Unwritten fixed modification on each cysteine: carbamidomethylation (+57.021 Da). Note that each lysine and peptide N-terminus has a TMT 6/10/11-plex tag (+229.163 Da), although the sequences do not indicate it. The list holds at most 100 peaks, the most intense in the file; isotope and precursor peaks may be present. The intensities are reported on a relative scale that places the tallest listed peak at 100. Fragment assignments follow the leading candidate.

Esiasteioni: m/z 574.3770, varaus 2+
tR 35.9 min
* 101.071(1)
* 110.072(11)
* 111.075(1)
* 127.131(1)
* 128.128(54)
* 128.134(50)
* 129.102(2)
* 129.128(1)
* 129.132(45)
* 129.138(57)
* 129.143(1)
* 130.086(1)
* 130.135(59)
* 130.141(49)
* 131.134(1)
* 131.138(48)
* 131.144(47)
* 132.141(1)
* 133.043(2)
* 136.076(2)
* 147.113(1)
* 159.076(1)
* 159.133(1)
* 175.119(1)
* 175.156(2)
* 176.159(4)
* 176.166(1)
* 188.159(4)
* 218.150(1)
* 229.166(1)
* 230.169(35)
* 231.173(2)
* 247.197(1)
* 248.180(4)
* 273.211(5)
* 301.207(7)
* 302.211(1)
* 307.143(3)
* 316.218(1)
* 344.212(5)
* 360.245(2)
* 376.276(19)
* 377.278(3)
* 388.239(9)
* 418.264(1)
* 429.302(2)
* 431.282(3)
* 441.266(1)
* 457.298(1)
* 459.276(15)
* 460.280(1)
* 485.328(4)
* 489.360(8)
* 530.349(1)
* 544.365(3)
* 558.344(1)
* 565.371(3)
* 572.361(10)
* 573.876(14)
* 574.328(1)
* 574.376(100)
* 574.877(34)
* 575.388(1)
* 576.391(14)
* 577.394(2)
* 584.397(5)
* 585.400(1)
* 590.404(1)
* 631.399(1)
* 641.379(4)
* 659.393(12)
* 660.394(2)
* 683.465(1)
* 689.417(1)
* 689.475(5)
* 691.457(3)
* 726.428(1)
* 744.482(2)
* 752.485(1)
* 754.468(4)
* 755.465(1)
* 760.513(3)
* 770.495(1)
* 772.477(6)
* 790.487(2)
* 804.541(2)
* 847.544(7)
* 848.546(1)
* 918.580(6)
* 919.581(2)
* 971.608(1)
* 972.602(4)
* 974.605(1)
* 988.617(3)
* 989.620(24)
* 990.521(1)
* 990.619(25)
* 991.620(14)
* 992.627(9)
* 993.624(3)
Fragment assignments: 127.13 = tag reporter; 128.13 = tag reporter; 128.13 = tag reporter; 129.13 = tag reporter; 129.13 = tag reporter; 129.14 = tag reporter; 129.14 = tag reporter; 130.14 = tag reporter; 130.14 = tag reporter; 131.13 = tag reporter; 131.14 = tag reporter; 131.14 = tag reporter; 132.14 = tag reporter 13C; 159.08 = internal SA; 230.17 = whole tag; 231.17 = whole tag 13C; 273.21 = a1; 301.21 = b1; 302.21 = b1 13C; 360.25 = a2; 376.28 = y1; 377.28 = y1 13C; 388.24 = b2; 431.28 = a3; 441.27 = b3-H2O; 459.28 = b3; 460.28 = b3 13C; 489.36 = y2; 544.37 = a4; 565.37 = parent-H2O++; 572.36 = b4; 574.38 = parent++; 574.88 = parent++ 13C; 576.39 = y3; 577.39 = y3 13C; 631.40 = a5; 641.38 = b5-H2O; 659.39 = b5; 660.39 = b5 13C; 689.48 = y4; 744.48 = a6; 754.47 = b6-H2O; 755.47 = b6-H2O 13C; 760.51 = y5; 772.48 = b6; 847.54 = y6; 848.55 = y6 13C
Ranked matches: {"ASAISIK": 0.99}
Modified residues: only the fixed ones
Chemical formula: C46[13C]8H96N10[15N]2O14
Precursor error: +1.4 ppm
Cleavages seen: 6 of 6
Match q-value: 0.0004
Taxon: Homo sapiens

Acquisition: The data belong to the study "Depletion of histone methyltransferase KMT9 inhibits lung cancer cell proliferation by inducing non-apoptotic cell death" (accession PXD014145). Derived from Homo sapiens. The sample: strain: A549; material: cells; time: 3 days after transfection; medium: DMEM with 10% fetal calf serum; mixed conditions: siControl and siKMT9alpha knock-down, 4 replicates each. Proteolysis: trypsin. MS2 spectra: HCD, acquired on Q Exactive.